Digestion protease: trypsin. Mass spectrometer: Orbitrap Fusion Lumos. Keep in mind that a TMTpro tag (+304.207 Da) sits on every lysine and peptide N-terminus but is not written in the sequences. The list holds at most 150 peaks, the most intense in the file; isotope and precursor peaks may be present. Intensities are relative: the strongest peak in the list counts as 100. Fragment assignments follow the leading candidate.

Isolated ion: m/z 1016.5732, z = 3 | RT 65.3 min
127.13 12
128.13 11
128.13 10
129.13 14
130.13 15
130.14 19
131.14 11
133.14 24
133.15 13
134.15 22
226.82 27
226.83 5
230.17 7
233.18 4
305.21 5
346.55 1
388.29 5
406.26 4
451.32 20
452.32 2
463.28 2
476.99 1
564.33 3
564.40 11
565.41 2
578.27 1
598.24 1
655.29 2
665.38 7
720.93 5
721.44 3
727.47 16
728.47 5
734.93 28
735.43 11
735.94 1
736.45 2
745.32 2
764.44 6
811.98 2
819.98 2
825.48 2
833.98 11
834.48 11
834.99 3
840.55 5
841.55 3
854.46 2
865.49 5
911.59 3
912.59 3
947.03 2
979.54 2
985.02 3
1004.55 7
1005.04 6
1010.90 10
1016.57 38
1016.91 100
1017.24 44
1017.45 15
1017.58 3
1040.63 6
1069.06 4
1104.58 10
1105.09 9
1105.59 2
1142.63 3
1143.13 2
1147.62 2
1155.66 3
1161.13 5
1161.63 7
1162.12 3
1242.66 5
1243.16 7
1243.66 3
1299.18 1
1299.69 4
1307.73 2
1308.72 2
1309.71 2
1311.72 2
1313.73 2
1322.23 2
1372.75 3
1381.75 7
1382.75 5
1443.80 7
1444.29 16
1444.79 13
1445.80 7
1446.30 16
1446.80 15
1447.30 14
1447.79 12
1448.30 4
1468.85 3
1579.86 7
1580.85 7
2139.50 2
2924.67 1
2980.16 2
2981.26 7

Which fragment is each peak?
y1 = 451.32; y2 = 564.40; y3 = 727.47; y4 = 840.55; y5 = 911.59; y6 = 1040.63; y7 = 1155.66; y9 = 1381.75; y11 = 1579.86; y16++ = 1142.63; b1 = 406.26; b2 = 463.28; b3 = 564.33; b4 = 665.38; b5 = 764.44; b6 = 865.49; b8 = 979.54; b10 = 1468.85; b10++ = 734.93; b12++ = 833.98; b14++ = 947.03; b15++ = 1004.55; b16++ = 1069.06; b17++ = 1104.58; b18++ = 1161.13; b19++ = 1242.66; a5 = 736.45; parent-NH3+++ = 1010.90; parent+++ = 1016.57; int(PEDEAI) = 655.29; intact tag = 305.21; tag reporter = 127.13; tag reporter = 128.13; tag reporter = 128.13; tag reporter = 129.13; tag reporter = 130.13; tag reporter = 130.14; tag reporter = 131.14; tag reporter = 133.14; tag reporter = 133.15; tag reporter = 134.15; y1 13C = 452.32; y2 13C = 565.41; y3 13C = 728.47; b10++ 13C = 735.43; b10++ 13C2 = 735.94; b12++ 13C = 834.48; b12++ 13C2 = 834.99; y4 13C = 841.55; y5 13C = 912.59; b15++ 13C = 1005.04; parent+++ 13C = 1016.91; parent+++ 13C2 = 1017.24; parent+++ 13C3 = 1017.58; b17++ 13C = 1105.09; b17++ 13C2 = 1105.59; y16++ 13C = 1143.13; b18++ 13C = 1161.63; b19++ 13C = 1243.16; b19++ 13C2 = 1243.66; y9 13C = 1382.75; y11 13C = 1580.85

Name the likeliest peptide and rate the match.
- TGTTVTGGGKPTPEDEAIYIK: 99%

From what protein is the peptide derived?
Protein containing CheY-like receiver (Bd2469, Q6MKD1), residues 141 to 161.

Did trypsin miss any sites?
None were missed.